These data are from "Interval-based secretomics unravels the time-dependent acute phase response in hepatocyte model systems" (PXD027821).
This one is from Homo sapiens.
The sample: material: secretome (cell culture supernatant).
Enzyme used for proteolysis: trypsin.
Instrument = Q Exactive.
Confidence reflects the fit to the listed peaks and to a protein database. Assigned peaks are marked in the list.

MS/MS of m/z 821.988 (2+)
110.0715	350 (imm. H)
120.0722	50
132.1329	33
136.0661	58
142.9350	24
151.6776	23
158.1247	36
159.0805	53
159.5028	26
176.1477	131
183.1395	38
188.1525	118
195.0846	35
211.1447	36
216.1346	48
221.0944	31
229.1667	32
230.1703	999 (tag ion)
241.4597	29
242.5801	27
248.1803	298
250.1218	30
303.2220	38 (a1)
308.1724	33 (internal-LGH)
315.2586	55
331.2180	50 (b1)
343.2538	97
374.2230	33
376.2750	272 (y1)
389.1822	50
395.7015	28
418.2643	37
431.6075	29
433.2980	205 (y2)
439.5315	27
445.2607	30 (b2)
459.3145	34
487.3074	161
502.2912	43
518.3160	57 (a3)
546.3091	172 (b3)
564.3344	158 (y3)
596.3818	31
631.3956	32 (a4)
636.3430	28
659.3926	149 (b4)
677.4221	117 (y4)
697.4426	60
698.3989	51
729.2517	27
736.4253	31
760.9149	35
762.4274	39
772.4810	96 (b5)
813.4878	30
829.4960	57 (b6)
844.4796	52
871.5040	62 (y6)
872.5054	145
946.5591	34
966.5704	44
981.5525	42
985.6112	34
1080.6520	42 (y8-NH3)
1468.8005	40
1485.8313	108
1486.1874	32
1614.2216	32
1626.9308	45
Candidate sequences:
1) (tmt)-TNTLLGHLMGK(tmt), 99%
Chemical formula: C67[13C]8H129N17[15N]2O19S
Calculated monoisotopic mass: 1641.9642 Da
Backbone bonds with an ion: 10 of 10
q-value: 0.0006
Source protein: Laminin subunit alpha-5 (LAMA5, O15230)
Protein positions: 266-276
Neutral mass: 1641.961 Da
Residues the ladder does not order: none